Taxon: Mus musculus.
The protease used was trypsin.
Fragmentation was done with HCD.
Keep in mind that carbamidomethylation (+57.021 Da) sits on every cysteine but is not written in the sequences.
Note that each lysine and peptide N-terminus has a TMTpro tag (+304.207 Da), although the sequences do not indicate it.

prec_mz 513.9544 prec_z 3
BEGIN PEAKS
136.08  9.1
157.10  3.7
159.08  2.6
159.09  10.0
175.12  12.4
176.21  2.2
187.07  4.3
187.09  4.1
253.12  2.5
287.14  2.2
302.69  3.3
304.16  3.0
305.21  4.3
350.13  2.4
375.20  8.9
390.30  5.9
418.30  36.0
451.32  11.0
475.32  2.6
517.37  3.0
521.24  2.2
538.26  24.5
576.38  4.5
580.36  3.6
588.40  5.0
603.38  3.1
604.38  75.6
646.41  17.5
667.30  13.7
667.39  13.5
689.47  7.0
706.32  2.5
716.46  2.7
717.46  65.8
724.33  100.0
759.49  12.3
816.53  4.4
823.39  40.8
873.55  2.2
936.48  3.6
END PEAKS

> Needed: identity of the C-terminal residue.
That is arginine (R).

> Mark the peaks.
imm Y	136.08
int. VG	157.10
int. GE-28	159.08
imm W	159.09
y1	175.12
int. GE	187.07
y2-17	287.14
y2	304.16
intact tag	305.21
int. GEY	350.13
y3	375.20
a1	390.30
b1	418.30
y4-17	521.24
y4	538.26
a2	576.38
b2	604.38
y5	667.30
a3	689.47
y6-18	706.32
b3	717.46
y6	724.33
b4	816.53
y7	823.39
b5	873.55
y8	936.48

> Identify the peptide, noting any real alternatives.
IWIVGEYAER - very high, 99%

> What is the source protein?
AP-1 complex subunit beta-1 (Ap1b1, O35643), residues 449 to 458 (other genes whose proteins hold it: 1).